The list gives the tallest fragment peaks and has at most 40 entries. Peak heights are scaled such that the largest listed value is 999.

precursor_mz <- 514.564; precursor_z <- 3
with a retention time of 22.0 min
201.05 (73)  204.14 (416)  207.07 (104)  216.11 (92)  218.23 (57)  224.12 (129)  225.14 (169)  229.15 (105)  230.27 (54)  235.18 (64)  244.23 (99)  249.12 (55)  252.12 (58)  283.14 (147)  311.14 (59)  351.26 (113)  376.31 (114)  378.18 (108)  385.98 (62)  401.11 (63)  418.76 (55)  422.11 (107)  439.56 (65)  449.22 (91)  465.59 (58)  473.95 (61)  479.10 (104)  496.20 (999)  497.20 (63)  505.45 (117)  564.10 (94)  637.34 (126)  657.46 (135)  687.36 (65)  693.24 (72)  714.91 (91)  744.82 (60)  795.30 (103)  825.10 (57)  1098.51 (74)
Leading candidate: LDSKFEEEDAC[+57.0215]AK
Reliability: 0.99
Formula: C64H100N16O26S
Explained intensity: 21%
Neutral mass: 1540.670 Da
Order not fixed by the main ion series: S3-K4, F5-E7, A12-K13
What each peak is: 218.23 (y2), 378.18 (y3), 449.22 (y4), 225.14 (y4 2+), 564.10 (y5), 693.24 (y6), 1098.51 (y9), 657.46 (y11 2+), 714.91 (y12 2+), 229.15 (b2)

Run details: organism=Bacillus subtilis subsp. subtilis NCIB 3610 = ATCC 6051 = DSM 10. Experimental condition: strain: NCIB 3610; material: pellicle biofilm cells; time: 32 h. The proteins had been digested by trypsin. For these spectra the fragmentation method was HCD. Fragment m/z values are accurate only to about 0.5.